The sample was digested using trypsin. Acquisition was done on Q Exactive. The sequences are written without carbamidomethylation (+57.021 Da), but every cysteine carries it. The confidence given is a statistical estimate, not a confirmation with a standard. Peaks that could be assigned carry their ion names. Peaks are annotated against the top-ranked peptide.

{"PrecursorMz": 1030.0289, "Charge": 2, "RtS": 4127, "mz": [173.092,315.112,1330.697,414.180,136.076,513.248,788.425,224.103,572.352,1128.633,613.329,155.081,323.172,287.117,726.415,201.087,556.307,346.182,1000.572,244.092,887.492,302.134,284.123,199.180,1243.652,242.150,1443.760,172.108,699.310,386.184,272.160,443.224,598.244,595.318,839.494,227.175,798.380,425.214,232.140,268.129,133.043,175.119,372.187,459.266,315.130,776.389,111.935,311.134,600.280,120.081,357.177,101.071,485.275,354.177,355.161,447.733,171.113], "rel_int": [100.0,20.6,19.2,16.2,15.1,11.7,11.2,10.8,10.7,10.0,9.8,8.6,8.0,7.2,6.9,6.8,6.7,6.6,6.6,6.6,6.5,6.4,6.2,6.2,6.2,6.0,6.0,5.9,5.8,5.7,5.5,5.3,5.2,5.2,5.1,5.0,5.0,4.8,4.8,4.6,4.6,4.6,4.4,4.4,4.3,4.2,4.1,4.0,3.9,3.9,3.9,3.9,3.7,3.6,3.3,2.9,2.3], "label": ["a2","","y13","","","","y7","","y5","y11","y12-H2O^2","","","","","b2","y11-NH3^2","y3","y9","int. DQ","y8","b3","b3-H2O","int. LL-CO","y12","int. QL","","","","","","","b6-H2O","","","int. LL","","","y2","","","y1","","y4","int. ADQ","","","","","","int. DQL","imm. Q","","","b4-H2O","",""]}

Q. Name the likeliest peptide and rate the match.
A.
- AETADQLSDGALVTDLLNGR, 90%

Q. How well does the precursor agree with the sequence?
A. The theoretical m/z is 1030.0187, which gives an error of +9.9 ppm.